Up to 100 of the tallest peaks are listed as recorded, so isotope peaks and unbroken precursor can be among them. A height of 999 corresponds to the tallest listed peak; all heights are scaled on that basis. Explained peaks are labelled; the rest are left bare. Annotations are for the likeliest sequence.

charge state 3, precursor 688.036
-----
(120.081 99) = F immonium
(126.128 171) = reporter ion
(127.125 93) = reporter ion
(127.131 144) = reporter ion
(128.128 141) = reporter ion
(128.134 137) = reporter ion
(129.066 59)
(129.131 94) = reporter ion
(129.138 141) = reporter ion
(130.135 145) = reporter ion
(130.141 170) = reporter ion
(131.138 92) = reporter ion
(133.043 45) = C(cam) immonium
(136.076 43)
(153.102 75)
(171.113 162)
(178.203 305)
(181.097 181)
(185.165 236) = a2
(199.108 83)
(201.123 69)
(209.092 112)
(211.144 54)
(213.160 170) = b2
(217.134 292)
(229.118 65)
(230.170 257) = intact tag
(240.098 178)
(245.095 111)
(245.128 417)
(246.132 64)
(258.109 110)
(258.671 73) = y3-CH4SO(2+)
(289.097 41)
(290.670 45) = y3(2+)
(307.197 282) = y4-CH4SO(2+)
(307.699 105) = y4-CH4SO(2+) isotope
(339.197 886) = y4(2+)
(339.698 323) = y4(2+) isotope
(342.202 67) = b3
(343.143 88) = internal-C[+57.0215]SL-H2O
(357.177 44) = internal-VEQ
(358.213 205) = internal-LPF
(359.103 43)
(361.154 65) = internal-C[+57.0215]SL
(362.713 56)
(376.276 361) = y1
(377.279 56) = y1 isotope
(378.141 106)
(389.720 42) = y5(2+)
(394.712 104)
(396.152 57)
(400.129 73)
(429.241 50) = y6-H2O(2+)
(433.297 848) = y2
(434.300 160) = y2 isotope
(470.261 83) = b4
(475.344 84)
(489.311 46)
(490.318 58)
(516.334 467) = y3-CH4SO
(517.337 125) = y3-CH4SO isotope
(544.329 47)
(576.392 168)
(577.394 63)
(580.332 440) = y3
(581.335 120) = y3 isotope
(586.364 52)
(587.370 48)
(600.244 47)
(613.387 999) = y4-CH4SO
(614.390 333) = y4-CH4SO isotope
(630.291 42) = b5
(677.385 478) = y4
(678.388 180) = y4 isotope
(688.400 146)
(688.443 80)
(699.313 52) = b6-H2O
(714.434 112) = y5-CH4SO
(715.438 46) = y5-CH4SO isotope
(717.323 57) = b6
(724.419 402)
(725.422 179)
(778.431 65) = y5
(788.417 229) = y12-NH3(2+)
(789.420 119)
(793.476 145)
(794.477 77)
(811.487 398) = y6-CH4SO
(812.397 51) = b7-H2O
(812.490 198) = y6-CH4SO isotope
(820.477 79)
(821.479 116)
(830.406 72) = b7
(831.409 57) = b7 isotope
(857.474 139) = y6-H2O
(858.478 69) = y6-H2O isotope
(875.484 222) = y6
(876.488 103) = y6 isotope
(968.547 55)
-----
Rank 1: LVEQC[+57.0215]SLPFLPTPM[+15.9949]GK[+229.1629], very strong
Calculated monoisotopic mass: 2061.0842 Da
Bond coverage: 12 of 15
Protein: 2-hydroxyacyl-CoA lyase 1 (Hacl1, Q9QXE0)
Location: 239-254
Residues whose order the peaks leave open: L1-V2, P8-L10

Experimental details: Species sampled: Mus musculus. Sample details: run type: fraction series; material: liver; genotype: Hlcs floxed; time: 24 h fasted; tmt mix: eGFP-injected control and iCre-injected Hlcs liver knockout; fraction: 7. Protease used: trypsin. Mass spectrometer Orbitrap Fusion Lumos, fragmentation HCD.